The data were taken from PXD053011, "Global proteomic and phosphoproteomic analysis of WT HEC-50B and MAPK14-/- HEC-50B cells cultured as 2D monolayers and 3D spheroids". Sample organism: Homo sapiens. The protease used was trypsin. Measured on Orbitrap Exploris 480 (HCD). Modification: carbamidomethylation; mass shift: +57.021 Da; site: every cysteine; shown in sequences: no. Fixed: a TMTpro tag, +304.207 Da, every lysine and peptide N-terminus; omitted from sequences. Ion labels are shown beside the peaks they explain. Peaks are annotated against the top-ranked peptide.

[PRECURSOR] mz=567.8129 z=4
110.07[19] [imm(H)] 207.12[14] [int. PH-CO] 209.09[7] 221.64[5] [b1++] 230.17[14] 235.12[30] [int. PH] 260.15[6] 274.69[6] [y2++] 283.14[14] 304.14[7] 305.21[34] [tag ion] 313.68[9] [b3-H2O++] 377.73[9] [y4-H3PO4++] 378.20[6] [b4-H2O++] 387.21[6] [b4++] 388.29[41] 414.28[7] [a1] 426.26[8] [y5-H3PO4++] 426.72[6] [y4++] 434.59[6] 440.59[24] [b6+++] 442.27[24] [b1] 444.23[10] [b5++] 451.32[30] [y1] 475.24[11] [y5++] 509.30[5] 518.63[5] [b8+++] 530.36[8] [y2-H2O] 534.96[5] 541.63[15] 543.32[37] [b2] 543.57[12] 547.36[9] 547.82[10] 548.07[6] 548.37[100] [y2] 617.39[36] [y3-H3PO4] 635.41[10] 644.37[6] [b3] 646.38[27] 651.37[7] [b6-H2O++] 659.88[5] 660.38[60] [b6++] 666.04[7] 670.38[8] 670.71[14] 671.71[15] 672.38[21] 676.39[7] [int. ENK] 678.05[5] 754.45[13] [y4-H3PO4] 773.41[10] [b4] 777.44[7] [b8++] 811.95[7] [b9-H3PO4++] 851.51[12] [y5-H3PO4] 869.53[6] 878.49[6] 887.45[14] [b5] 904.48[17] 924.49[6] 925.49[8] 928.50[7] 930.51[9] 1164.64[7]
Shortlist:
#1 HTTENKPHS[Phospho]PK | high
Molecular formula: C78[13C]21H162N21[15N]6O30P
Calculated monoisotopic mass: 2267.2245 Da
Precursor error: -0.9 ppm
Bond coverage: 10 of 10
Measured neutral mass: 2267.222 Da